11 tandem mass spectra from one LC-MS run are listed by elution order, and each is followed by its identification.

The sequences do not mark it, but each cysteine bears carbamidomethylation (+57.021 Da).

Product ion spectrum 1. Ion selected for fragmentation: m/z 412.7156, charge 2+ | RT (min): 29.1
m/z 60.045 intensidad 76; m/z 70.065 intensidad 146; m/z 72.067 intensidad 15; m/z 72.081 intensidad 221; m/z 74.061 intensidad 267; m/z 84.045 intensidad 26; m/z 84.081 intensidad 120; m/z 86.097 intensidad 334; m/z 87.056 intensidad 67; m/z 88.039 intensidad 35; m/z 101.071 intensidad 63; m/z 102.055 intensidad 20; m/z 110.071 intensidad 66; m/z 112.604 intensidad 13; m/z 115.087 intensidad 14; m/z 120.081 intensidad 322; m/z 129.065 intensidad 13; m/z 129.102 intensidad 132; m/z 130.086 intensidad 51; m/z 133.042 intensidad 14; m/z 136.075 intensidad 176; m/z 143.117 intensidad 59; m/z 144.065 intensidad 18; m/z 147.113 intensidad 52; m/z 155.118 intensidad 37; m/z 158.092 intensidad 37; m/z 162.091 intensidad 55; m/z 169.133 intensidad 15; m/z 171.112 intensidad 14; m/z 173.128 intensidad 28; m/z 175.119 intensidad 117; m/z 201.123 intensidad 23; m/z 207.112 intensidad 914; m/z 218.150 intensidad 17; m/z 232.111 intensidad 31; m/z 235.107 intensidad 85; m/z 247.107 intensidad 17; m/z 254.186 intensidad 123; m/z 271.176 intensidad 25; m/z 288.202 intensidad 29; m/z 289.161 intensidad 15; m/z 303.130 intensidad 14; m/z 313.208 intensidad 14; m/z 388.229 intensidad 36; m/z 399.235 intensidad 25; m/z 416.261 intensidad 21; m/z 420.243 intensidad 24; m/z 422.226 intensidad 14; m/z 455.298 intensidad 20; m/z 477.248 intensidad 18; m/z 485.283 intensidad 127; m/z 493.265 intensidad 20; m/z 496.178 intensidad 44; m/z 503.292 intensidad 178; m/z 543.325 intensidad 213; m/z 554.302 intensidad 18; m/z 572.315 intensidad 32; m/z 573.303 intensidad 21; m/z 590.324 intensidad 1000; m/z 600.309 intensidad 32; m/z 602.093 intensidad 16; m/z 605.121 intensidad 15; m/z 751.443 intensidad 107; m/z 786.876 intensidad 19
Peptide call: SFSSQLR
Estimated confidence: confident
Calculated monoisotopic mass: 823.4188 Da | Precursor error: -2.6 ppm | Stretches of unproven order: S1-F2
What each peak is:
590.32	y5
207.11	a2
86.10	imm. L/I
120.08	imm. F
503.29	y4
485.28	y4-H2O
175.12	y1
235.11	b2
60.05	a1
101.07	imm. Q
158.09	y1-NH3
572.32	y5-H2O
288.20	y2
84.05	imm. Q-NH3
271.18	y2-NH3
399.24	y3-NH3
573.30	y5-NH3
416.26	y3
303.13	internal-SSQ

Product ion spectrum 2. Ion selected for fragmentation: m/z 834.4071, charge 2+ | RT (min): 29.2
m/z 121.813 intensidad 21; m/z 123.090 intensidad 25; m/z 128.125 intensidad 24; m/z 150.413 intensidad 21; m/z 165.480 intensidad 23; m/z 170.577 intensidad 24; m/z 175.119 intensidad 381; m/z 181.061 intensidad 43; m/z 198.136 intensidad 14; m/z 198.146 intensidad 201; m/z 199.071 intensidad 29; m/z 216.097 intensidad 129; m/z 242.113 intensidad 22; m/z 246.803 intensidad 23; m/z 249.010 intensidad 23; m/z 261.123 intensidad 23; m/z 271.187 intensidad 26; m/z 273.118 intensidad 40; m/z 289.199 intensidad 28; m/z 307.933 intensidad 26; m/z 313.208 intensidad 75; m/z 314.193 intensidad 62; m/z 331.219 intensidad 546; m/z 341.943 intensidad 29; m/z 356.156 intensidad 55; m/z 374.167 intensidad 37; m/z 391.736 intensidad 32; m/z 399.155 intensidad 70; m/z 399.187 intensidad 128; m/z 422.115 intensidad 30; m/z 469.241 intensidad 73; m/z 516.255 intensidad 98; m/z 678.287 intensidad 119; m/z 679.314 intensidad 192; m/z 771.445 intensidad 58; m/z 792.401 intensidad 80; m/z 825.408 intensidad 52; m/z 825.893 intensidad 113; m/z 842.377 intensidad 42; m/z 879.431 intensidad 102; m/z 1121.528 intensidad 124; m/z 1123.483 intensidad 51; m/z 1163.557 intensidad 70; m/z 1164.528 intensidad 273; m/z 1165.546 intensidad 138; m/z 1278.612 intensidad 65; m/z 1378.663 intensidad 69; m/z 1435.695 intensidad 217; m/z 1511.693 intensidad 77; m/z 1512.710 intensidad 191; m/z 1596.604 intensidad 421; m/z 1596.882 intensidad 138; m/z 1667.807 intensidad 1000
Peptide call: SQGTLGNNSIYSDRR
Estimated confidence: probable
Calculated monoisotopic mass: 1666.8023 Da | Precursor error: -1.6 ppm | Stretches of unproven order: S1-Q2, L5-D13
What each peak is:
1667.81	precursor
331.22	y2
175.12	y1
1164.53	y10-NH3
1435.70	y13-NH3
679.31	y5-NH3
216.10	b2
825.89	precursor-NH3++
879.43	y7-NH3
516.26	y4-NH3
792.40	y6-NH3
313.21	y2-H2O
469.24	b5-H2O
1163.56	y10-H2O
1378.66	y12-NH3
314.19	y2-NH3
356.16	b4-H2O
825.41	precursor-H2O++
273.12	b3
374.17	b4
199.07	b2-NH3

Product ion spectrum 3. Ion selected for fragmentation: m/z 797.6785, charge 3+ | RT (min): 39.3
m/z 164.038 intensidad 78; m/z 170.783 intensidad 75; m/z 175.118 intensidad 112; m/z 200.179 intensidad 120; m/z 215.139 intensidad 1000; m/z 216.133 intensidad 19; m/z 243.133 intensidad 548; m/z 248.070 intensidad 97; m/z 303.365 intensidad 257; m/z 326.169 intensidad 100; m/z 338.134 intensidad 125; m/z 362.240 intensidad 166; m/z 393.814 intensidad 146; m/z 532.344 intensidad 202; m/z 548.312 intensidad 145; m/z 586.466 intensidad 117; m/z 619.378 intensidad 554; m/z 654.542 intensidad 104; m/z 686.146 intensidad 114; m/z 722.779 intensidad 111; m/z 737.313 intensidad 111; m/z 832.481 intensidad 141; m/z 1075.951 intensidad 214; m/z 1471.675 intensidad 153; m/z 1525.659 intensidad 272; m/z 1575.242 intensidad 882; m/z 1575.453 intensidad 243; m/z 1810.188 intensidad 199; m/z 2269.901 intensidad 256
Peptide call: IETSCFQCCEDENVSGISKK
Estimated confidence: probable
Calculated monoisotopic mass: 2390.0188 Da | Precursor error: -2.2 ppm | Stretches of unproven order: I1-E2, T3-Q7, C8-E12, N13-V14, G16-I17, S18-K20
What each peak is:
215.14	a2
619.38	y6
243.13	b2
1525.66	y13
532.34	y5
362.24	y3
832.48	y8
326.17	b3-H2O
248.07	internal-SC
216.13	internal-SK

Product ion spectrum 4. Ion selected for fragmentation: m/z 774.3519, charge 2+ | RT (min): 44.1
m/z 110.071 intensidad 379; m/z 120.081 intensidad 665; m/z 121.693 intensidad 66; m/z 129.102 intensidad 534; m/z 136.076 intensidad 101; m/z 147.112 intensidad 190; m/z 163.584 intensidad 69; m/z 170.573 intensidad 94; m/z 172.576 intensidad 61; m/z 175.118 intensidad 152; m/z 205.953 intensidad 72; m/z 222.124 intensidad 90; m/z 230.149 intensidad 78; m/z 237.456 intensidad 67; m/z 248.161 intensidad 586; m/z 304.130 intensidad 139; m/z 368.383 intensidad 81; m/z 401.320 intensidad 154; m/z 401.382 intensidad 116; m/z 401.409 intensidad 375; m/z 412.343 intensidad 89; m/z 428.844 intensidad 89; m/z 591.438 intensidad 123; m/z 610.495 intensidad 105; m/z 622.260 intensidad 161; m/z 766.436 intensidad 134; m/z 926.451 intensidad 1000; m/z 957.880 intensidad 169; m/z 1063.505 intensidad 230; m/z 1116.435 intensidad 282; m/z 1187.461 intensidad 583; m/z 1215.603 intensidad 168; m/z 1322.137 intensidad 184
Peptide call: SSFYHSYEDALTK
Estimated confidence: confident
Calculated monoisotopic mass: 1546.6940 Da | Precursor error: -3.1 ppm | Stretches of unproven order: S1-Y4, S6-D9
What each peak is:
926.45	y8
120.08	imm. F
248.16	y2
1187.46	b10
129.10	y1-H2O
110.07	imm. H
1116.44	b9
1063.51	y9
147.11	y1
622.26	b5
304.13	b3-H2O
136.08	imm. Y
230.15	y2-H2O

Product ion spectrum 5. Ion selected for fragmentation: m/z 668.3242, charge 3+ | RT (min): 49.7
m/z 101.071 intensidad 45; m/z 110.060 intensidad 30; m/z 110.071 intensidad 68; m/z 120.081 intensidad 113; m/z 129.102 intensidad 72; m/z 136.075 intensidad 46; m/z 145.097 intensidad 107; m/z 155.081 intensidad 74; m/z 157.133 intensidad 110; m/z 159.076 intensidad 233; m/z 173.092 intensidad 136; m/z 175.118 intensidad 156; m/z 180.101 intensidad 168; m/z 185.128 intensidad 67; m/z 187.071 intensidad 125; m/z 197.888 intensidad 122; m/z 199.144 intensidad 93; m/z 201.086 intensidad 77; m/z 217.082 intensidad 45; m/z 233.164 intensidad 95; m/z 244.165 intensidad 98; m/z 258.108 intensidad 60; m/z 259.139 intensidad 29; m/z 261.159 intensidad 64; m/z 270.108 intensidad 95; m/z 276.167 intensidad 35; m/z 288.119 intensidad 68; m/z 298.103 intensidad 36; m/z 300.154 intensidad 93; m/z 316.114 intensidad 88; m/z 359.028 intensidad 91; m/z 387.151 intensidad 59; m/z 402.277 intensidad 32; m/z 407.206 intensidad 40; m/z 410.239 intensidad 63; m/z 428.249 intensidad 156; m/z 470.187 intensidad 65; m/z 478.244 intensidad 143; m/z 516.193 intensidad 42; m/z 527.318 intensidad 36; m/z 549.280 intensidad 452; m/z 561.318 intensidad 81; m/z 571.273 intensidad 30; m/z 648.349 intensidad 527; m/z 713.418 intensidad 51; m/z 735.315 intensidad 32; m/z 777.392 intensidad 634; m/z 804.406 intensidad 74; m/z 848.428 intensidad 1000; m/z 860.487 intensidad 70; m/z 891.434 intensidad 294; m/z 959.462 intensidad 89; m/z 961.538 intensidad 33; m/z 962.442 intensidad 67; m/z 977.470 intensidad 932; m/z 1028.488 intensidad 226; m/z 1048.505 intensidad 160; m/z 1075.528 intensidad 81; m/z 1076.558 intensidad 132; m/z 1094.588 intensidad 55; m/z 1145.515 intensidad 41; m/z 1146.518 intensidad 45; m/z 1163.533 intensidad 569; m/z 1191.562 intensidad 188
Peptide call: IADALEAQYHSAGDCIIR
Estimated confidence: probable
Calculated monoisotopic mass: 2001.9578 Da | Precursor error: -3.5 ppm | Stretches of unproven order: I1-A2, A4-Q8, A12-D14, C15-I17
What each peak is:
891.43	y8
1028.49	y9
1191.56	y10
175.12	y1
157.13	a2
300.15	b3
561.32	y4
804.41	y7
110.07	imm. H
185.13	b2
136.08	imm. Y
101.07	imm. Q

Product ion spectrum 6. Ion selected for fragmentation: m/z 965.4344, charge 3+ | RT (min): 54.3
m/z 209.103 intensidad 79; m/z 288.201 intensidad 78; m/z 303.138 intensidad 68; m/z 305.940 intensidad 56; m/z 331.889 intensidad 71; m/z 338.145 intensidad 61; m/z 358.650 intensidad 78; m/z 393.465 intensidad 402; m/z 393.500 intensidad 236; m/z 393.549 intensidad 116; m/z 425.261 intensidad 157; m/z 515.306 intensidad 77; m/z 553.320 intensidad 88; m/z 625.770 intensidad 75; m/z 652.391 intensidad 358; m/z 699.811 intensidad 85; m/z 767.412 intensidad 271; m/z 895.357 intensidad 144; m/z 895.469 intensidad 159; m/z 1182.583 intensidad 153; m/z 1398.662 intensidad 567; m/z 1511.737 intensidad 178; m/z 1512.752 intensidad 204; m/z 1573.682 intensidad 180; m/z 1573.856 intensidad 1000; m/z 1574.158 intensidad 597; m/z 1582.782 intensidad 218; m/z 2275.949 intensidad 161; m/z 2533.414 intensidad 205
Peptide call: (+42.01)-M(+15.99)LDNDNVDEAHALSESEAQDVQHLR
Estimated confidence: probable
Calculated monoisotopic mass: 2893.2784 Da | Precursor error: +1.0 ppm | Stretches of unproven order: M1-L2, D3-H11, S14-E15, S16-A18, L24-R25
What each peak is:
1398.66	y12
652.39	y5
767.41	y6
1582.78	y14
1512.75	y13 isotope
1511.74	y13
895.47	y7
425.26	y3
1182.58	y10
553.32	y4
288.20	y2
303.14	b2
338.15	internal-EAH

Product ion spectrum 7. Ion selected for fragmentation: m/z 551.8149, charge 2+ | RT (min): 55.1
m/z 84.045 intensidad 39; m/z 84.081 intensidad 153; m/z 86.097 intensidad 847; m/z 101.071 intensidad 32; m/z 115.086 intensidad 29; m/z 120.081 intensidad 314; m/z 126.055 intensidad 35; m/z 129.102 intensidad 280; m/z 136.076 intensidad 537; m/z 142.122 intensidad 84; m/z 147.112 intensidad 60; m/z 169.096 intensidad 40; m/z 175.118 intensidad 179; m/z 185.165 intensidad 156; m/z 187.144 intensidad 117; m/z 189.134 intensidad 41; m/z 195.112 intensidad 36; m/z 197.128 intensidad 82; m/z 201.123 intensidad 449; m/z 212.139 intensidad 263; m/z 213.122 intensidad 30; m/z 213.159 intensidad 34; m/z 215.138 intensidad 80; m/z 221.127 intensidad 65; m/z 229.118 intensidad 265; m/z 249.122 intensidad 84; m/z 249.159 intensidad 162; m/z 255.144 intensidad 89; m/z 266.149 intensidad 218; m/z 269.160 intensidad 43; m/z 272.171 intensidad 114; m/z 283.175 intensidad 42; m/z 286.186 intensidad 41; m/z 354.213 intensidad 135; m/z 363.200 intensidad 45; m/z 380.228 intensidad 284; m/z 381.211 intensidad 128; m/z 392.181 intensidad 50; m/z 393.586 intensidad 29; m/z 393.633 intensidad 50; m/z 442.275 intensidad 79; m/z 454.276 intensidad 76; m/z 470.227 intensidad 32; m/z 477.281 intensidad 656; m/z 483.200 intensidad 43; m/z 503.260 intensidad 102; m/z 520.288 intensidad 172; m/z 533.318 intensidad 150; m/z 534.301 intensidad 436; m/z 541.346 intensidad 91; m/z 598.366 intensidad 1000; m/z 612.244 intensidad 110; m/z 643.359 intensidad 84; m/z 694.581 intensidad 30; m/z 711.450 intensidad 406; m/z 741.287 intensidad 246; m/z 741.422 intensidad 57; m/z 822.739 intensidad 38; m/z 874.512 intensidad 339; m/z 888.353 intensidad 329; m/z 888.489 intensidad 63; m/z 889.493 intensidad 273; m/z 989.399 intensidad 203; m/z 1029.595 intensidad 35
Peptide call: DIYIGVAPVR
Estimated confidence: probable
Calculated monoisotopic mass: 1101.6182 Da | Precursor error: -2.7 ppm | Stretches of unproven order: D1-I2, A7-V9
What each peak is:
598.37	y6
86.10	imm. L/I
136.08	imm. Y
201.12	a2
711.45	y7
874.51	y8
229.12	b2
175.12	y1
354.21	y3-NH3
541.35	y5
197.13	internal-PV
442.28	y4
392.18	b3
169.10	internal-AP

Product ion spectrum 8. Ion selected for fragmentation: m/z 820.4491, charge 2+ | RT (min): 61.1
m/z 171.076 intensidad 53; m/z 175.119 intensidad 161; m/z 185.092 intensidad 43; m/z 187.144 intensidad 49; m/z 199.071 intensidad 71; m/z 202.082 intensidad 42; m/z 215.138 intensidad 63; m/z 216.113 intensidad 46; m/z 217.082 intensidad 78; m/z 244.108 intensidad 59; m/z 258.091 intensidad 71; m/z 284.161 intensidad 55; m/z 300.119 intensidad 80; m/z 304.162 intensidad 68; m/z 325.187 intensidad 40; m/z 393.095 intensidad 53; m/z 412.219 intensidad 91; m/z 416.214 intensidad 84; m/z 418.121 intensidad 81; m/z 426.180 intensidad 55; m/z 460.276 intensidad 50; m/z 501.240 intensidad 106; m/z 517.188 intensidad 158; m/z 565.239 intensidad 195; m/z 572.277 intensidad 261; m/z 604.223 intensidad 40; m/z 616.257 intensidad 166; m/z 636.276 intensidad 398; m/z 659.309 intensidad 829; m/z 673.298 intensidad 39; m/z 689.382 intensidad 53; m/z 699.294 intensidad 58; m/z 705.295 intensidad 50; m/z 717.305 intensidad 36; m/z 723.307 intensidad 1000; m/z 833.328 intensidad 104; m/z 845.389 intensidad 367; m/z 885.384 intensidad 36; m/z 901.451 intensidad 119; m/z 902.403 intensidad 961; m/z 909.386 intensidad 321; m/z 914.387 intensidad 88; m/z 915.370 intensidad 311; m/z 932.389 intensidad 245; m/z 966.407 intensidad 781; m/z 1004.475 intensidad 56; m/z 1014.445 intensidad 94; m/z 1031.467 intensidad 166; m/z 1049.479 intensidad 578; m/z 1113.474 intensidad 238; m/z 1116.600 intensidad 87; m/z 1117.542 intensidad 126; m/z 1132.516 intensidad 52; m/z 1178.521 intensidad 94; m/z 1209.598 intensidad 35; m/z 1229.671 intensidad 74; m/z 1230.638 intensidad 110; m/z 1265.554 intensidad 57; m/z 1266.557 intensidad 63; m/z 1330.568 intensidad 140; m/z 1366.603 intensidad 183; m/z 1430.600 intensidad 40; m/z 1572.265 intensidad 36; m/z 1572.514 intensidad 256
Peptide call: SPVQITLPDGTIVDGK
Estimated confidence: probable
Calculated monoisotopic mass: 1638.8829 Da | Precursor error: +0.5 ppm | Stretches of unproven order: S1-P2, I5-D9, G10-K16
What each peak is:
412.22	b4
284.16	b3
689.38	y7
185.09	b2
Likely interfering peptide: LTNSPCCVVTSEFGWSANM(+15.99)ER (3+), giving y1 175.12, b2 215.14, y2 304.16, b4 416.21, y4 565.24, y5 636.28, b6 673.30, y6 723.31, b7 833.33, y7 909.39, y8 966.41, b9 1031.47, y9 1113.47, b10 1132.52, y12 1430.60

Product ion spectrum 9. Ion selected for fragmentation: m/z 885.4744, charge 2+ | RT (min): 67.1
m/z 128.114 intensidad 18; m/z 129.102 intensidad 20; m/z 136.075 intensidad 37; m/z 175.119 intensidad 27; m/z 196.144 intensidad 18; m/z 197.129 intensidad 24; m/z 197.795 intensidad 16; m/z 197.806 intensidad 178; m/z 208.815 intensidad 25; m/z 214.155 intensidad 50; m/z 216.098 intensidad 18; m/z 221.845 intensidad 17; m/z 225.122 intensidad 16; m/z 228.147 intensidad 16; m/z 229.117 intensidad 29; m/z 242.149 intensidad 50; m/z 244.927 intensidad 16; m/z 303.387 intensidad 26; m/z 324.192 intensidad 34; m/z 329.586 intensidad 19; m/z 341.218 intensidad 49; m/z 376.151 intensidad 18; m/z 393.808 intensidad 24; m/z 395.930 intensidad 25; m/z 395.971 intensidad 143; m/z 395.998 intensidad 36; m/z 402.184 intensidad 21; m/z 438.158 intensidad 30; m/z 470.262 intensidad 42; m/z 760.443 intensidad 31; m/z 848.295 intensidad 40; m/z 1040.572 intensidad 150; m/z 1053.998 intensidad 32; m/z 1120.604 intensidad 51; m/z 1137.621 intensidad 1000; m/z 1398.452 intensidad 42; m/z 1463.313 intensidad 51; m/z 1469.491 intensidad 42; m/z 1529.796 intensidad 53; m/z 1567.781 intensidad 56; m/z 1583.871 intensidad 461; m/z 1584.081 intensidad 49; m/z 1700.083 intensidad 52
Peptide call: QLVEYPPENIGEILR
Estimated confidence: probable
Calculated monoisotopic mass: 1768.9359 Da | Precursor error: -1.0 ppm | Stretches of unproven order: Q1-L2, P7-L14
What each peak is:
1137.62	y10
1040.57	y9
1120.60	y10-NH3
214.16	a2
242.15	b2
341.22	b3
470.26	b4
136.08	imm. Y
324.19	b3-NH3
229.12	internal-VE
175.12	y1
225.12	b2-NH3

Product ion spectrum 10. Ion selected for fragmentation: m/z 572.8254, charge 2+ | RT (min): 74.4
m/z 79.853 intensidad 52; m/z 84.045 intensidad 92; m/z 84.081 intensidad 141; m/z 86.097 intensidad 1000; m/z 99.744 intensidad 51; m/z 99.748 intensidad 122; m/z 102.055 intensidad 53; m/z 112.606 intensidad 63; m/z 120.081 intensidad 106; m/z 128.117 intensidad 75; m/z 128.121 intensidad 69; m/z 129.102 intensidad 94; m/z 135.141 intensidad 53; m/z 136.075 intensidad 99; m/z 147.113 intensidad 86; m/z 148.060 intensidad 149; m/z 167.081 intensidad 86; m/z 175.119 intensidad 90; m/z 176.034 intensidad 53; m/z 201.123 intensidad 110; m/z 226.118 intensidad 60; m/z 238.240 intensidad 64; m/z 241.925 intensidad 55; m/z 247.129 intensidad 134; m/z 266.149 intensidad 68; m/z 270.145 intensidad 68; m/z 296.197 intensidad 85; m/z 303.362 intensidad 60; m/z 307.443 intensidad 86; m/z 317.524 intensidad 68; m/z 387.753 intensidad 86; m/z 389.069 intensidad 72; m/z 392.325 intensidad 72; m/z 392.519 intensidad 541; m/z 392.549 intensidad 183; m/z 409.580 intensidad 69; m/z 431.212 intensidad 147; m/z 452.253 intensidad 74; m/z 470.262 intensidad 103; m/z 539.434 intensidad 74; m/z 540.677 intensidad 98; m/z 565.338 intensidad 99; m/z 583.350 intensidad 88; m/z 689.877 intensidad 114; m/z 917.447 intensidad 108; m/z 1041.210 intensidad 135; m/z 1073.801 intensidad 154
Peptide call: LSSLLSIPSVE
Estimated confidence: probable
Calculated monoisotopic mass: 1143.6387 Da | Precursor error: -2.1 ppm | Stretches of unproven order: L1-S2, S3-I7, P8-S9
What each peak is:
86.10	imm. L/I
148.06	y1
431.21	y4
247.13	y2
201.12	b2
84.05	imm. E-H2O
583.35	b6-H2O
270.15	b3-H2O
102.06	imm. E

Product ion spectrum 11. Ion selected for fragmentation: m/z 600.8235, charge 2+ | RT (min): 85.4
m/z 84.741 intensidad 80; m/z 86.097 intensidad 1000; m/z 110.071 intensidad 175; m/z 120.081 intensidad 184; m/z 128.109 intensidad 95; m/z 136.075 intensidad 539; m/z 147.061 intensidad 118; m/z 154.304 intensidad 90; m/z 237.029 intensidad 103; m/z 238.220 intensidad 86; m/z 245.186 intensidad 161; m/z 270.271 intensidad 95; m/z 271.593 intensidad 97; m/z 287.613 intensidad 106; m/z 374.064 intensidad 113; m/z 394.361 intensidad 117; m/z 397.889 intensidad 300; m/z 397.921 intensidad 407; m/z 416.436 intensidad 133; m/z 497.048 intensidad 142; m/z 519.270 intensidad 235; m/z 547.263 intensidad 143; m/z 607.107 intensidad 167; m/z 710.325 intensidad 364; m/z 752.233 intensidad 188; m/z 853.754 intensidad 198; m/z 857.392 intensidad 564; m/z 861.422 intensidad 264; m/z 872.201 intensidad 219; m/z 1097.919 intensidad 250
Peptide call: (-17.03)-QGQIHYFVLL
Estimated confidence: probable
Calculated monoisotopic mass: 1199.6339 Da | Precursor error: -1.2 ppm | Stretches of unproven order: Q1-H5
What each peak is:
86.10	imm. L/I
857.39	b7
136.08	imm. Y
710.33	b6
519.27	a5
120.08	imm. F
110.07	imm. H
245.19	y2
547.26	b5

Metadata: The sample is from Schistosoma mansoni. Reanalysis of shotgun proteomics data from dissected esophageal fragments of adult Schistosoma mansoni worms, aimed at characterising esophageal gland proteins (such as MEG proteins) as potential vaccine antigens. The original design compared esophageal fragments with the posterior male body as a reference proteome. The sample: material: esophageal fragment of adult worm; time: adult, 45 days after mouse infection. For digestion, trypsin was used. Instrument: Q Exactive HF.